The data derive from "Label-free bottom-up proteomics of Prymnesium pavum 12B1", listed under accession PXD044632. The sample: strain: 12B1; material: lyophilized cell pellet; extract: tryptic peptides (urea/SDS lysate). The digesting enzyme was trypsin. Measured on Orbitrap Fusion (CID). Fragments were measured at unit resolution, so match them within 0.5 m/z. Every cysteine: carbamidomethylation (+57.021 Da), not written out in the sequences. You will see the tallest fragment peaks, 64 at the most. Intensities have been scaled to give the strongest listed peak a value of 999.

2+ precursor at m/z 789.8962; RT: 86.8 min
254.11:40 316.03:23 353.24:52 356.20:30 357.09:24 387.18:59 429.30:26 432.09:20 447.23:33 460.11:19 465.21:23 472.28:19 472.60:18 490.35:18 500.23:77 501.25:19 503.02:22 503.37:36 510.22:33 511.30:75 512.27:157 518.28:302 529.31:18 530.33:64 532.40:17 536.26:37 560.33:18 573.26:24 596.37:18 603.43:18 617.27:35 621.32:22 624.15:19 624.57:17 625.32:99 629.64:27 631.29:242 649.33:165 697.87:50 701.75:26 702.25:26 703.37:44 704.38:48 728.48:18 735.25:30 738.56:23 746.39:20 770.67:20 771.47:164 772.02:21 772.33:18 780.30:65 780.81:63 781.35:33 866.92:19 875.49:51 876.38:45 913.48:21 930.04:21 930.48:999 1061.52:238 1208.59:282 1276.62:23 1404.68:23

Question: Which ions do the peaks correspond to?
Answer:
y4: 503.37
y5: 617.27
y6: 704.38
y8: 930.48
y9: 1061.52
y10: 1208.59
y12²⁺: 697.87
b5: 518.28
b6: 649.33
b7: 746.39
b8: 875.49
b12: 1276.62
b13: 1404.68
y8-NH3: 913.48
b3-H2O: 254.11
b4-H2O: 353.24
b5-H2O: 500.23
b6-H2O: 631.29
a6: 621.32
b5-H2O M+1: 501.25

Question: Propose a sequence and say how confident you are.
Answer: ALSVFMPESNSLQR
Est. probability: 99%

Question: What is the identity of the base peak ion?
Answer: m/z 930.48 corresponds to y8, i.e. the last 8 residues (PESNSLQR), charge 1+.